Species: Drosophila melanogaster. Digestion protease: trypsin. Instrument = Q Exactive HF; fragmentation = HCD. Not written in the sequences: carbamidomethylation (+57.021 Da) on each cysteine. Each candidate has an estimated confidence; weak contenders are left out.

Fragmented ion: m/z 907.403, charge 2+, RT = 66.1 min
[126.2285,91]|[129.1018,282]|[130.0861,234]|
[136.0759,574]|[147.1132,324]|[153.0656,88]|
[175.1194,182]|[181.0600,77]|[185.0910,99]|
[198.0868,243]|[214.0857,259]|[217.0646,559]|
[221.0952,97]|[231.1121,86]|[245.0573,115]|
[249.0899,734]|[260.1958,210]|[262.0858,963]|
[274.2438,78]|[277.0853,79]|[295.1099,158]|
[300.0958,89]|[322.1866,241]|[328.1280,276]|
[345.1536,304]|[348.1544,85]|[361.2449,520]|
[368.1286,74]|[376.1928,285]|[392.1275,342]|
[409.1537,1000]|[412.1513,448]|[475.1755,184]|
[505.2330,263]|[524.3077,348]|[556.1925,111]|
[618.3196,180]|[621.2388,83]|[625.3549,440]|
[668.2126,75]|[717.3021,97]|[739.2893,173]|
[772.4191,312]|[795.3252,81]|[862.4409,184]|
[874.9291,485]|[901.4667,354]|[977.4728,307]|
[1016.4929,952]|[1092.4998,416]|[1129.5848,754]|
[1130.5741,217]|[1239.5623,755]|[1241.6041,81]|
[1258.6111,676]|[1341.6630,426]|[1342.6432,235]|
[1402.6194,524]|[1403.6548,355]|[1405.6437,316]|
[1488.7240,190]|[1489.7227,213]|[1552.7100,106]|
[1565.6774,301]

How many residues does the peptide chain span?
The peptide has 14 residues.

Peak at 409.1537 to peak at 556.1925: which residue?
Between the peaks lies a gap of 147.0388, matching methionine (M) with oxidation, for which the residue mass is 147.0354.

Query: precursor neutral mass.
First m/z − 1.00728, then × 2: 1812.791 Da.

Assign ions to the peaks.
mz,ion
147.1132,y_1 +K
260.1958,y_2 +L
361.2449,y_3 +T
524.3077,y_4 +Y
625.3549,y_5 +T
772.4191,y_6 +F
901.4667,y_7 +E
1016.4929,y_8 +D
1129.5848,y_9 +I
1258.6111,y_10 +E
1405.6437,y_11 +M[Oxidation]
1552.7100,y_12 +F
262.0858,b_2 +M[Oxidation]N
409.1537,b_3 +F
556.1925,b_4 +M[Oxidation]
129.1018,y_1-H2O
130.0861,y_1-NH3
1241.6041,y_10-NH3
1341.6630,y_11-CH4SO
1488.7240,y_12-CH4SO
198.0868,b_2-CH4SO
245.0573,b_2-NH3
345.1536,b_3-CH4SO
392.1275,b_3-NH3
668.2126,b_5-NH3
249.0899,int(M[Oxidation]E-CO)
277.0853,int(M[Oxidation]E)
295.1099,int(FM[Oxidation])
505.2330,int(IDEF)
136.0759,imm Y
1489.7227,y_12-CH4SO 13C

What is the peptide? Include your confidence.
  M[Oxidation]NFM[Oxidation]EIDEFTYTLK (99%)

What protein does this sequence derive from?
Larval serum protein 1 alpha chain (Lsp1alpha, P11995), residues 635 to 648.

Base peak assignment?
m/z 409.1537: b_3, the first 3 residues (MNF), charge 1+.